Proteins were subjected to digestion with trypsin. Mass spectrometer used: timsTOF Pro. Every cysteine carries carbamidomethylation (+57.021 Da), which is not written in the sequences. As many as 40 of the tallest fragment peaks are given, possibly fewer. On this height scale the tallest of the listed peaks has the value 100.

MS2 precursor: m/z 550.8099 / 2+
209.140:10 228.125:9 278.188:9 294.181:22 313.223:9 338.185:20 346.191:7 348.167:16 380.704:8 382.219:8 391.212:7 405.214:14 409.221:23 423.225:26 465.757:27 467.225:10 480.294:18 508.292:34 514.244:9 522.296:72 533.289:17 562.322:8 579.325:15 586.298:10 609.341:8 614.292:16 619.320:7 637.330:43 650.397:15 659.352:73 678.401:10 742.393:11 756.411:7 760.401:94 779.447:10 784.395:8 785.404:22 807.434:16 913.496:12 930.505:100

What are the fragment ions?
294.18 -> y2; 423.23 -> y3; 522.30 -> y4; 659.35 -> y5; 760.40 -> y6; 380.70 -> y6²⁺; 930.51 -> y8; 465.76 -> y8²⁺; 579.33 -> b6; 678.40 -> b7; 807.43 -> b8; 405.21 -> y3-H2O; 742.39 -> y6-H2O; 650.40 -> a7; 779.45 -> a8; 338.19 -> int(THV); 409.22 -> int(GLTH); 467.23 -> int(THVE)

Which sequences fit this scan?
1. GLGLTHVEFK | 99%

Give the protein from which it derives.
Uncharacterized protein (EDS130_LOCUS25639, A0A814WJ86, Adineta ricciae), residues 313 to 322; the same sequence is also encoded elsewhere (other genes: 7).

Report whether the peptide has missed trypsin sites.
It has none.

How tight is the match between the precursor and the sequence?
By calculation the m/z is 550.8086, which means an error of +2.4 ppm.